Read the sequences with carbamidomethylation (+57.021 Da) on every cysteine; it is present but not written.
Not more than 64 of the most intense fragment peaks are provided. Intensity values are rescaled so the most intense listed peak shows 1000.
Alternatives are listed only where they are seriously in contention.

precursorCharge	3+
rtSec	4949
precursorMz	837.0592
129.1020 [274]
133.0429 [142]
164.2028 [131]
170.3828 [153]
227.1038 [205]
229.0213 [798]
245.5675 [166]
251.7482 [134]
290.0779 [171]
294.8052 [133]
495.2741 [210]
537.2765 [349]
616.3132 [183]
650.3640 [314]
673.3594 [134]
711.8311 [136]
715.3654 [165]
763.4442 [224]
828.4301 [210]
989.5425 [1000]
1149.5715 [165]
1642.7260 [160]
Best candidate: KCNQIANELCECPELLGSAFR
Match probability: 90%
PTMs: only the fixed ones
Precursor mass error: -0.1 ppm
Explained intensity: 53%
Bond coverage: 6 of 20
Source protein: Glutamate--cysteine ligase catalytic subunit (GCLC, P48506)
Taxon: Homo sapiens
Order not fixed by the main ion series: K1-A6, N7-E11, P13-E14, G17-R21
Ions assigned:
  133.0429 immonium C(cam)
  227.1038 int. PE
  290.0779 int. CE
  495.2741 y9++
  537.2765 y5
  650.3640 y6
  715.3654 b6
  763.4442 y7
  989.5425 y9
  1149.5715 y10

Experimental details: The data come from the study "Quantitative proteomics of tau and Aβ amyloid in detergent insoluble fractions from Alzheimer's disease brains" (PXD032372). Organism of origin: Homo sapiens. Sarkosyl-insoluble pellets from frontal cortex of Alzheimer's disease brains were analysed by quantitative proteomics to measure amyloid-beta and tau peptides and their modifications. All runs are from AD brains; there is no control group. Peptides were generated by digestion with Lys-N. The fragmentation method was HCD, and the measurements were made on Orbitrap Eclipse.